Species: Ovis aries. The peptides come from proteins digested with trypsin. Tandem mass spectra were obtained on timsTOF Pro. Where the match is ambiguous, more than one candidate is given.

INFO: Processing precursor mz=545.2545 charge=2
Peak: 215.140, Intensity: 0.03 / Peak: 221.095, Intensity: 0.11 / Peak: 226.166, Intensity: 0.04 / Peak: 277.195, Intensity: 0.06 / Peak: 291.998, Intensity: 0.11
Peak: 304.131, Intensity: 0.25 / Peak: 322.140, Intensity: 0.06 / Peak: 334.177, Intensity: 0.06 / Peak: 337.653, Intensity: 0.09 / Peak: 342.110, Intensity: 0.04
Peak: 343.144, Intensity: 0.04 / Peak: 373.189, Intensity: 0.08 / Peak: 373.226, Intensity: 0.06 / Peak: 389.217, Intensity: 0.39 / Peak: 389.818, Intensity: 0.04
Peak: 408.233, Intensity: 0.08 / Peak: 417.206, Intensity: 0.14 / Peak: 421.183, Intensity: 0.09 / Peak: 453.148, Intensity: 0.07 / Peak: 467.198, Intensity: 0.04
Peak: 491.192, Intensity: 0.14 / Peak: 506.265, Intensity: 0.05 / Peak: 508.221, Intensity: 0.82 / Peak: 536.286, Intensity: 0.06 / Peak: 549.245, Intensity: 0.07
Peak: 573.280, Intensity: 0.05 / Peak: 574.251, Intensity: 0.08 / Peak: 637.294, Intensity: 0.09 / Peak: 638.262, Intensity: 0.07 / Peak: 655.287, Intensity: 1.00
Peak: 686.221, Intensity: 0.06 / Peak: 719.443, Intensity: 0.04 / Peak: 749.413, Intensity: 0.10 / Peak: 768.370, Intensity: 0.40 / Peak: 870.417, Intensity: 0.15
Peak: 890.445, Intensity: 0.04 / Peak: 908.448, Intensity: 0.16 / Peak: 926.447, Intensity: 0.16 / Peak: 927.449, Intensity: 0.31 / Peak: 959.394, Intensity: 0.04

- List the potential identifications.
  YGTLFSMDR - 99%

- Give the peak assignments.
  y3 421.183; y4 508.221; y5 655.287; y6 768.370; y8 926.447; b2 221.095; b3 322.140; y4-NH3 491.192; y5-NH3 638.262; b3-H2O 304.131; b4-H2O 417.206; internal TL 215.140

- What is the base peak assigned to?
  The annotation at m/z 655.287 is y5, which stands for the last 5 residues (FSMDR), charge 1+.

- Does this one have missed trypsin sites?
  No missed cleavages.

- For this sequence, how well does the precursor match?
  By calculation the m/z is 545.2553, which means an error of -1.5 ppm.